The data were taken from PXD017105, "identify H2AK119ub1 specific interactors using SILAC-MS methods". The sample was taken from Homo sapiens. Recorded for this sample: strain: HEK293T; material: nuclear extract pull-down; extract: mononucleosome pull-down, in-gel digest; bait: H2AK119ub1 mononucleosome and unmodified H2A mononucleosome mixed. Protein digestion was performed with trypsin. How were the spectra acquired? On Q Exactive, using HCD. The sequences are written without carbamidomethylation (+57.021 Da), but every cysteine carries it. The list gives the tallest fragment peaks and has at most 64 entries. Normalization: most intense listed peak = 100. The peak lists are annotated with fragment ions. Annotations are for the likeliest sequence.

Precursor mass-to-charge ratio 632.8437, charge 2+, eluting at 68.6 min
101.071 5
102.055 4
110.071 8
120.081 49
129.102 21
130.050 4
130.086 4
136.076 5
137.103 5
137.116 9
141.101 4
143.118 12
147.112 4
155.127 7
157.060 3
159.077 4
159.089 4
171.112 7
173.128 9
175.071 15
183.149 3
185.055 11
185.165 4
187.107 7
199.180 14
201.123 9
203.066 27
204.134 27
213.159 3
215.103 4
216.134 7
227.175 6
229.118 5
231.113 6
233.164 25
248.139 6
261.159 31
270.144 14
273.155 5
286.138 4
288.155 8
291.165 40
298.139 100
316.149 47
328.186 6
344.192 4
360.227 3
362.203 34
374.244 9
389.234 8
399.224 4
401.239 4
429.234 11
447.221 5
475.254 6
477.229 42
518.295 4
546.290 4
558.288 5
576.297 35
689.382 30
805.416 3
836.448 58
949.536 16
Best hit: unknown
Measured neutral mass: 1263.673 Da